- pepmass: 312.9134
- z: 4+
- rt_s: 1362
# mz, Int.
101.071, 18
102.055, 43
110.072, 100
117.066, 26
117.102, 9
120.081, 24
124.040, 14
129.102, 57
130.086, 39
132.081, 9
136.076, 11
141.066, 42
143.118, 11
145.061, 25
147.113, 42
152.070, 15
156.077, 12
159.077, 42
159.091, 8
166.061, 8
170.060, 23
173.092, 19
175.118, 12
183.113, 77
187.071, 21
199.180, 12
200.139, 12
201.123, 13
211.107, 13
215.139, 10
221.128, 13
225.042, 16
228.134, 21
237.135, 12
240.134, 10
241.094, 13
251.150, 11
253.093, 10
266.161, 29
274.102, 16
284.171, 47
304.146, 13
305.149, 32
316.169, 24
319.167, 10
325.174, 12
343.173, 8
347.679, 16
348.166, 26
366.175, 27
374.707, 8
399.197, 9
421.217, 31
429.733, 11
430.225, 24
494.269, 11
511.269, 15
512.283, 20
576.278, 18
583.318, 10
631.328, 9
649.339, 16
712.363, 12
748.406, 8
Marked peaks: 147.11 y1, 284.17 y2, 399.20 y3, 512.28 y4, 649.34 y5, 325.17 y5++, 748.41 y6, 374.71 y6++, 145.06 b2, 274.10 b3, 129.10 y1-H2O, 130.09 y1-NH3, 266.16 y2-H2O, 494.27 y4-H2O, 631.33 y5-H2O, 316.17 y5-H2O++, 429.73 y7-H2O++, 430.23 y7-NH3++, 117.07 a2, 366.18 int(HLD), 101.07 Imm-Q, 102.06 Imm-E, 110.07 Imm-H
Peptide call: SGEVQVHLDHK - secure
Modified residues: none; Formula: C53H85N17O18; Calculated mass: 1247.6258 Da; Error: -1.1 ppm; Share of listed intensity explained: 47%; Backbone bonds with an ion: 8 of 10; Protein: beta-galactosidase (Mp_5g08290, A0AAF6BG74); Residues the ladder does not order: S1-G2, V4-Q5

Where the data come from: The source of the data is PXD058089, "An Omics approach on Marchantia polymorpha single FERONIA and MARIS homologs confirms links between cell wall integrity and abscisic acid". Sampled organism(s): Marchantia polymorpha. Sample details: run type: fraction series; material: thallus with rhizoids; pooled conditions: Tak-1, Tak-2, Mpfer-1, Mpmri-1; extract: strong cation exchange fractionation; fraction: SCX fraction 8. Proteins were subjected to digestion with trypsin. Data were collected with HCD fragmentation on Q Exactive Plus.